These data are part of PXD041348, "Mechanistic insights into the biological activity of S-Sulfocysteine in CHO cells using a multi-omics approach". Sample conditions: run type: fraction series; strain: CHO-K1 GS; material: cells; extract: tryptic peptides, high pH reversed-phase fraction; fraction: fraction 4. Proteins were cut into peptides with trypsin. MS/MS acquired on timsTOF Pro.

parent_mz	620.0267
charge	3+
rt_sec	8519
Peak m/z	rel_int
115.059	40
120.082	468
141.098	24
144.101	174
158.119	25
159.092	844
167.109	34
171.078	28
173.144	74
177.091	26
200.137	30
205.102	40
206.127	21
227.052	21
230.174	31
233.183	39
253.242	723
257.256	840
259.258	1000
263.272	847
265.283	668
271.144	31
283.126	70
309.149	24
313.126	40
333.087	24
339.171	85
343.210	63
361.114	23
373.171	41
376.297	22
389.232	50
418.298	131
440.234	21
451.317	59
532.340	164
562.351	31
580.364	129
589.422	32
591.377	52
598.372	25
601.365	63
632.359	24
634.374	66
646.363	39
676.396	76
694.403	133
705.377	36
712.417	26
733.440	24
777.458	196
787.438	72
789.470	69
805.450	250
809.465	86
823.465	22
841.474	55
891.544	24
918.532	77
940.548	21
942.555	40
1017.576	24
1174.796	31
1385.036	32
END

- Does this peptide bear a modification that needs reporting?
  Yes. To be listed: a TMTpro tag on the N-terminus and a TMTpro tag on K10.

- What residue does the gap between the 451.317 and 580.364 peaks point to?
  Subtraction gives 129.047, which matches the residue mass of glutamate (E) (129.043).

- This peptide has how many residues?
  10 amino acid residues.

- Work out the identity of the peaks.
  451.317 = y1, 580.364 = y2, 694.403 = y3, 841.474 = y4, 940.548 = y5, 418.298 = b1, 532.340 = b2, 805.450 = b4, 918.532 = b5, 562.351 = y2-H2O, 676.396 = y3-H2O, 823.465 = y4-H2O, 601.365 = b3-H2O, 787.438 = b4-H2O, 591.377 = a3, 777.458 = a4, 120.082 = F immonium, 159.092 = W immonium

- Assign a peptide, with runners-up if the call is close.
  (tmtpro)-LNSWIVFNEK(tmtpro), 0.99

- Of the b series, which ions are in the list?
  b1, b2, b4 and b5.

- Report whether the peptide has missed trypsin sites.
  It has none.

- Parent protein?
  Nesprin-2 (Syne2, A0A9J7G3Y9), residues 5914 to 5923 (other genes whose proteins hold it: 2).

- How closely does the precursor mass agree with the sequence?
  A theoretical m/z of 620.0288 puts the error at -3.4 ppm.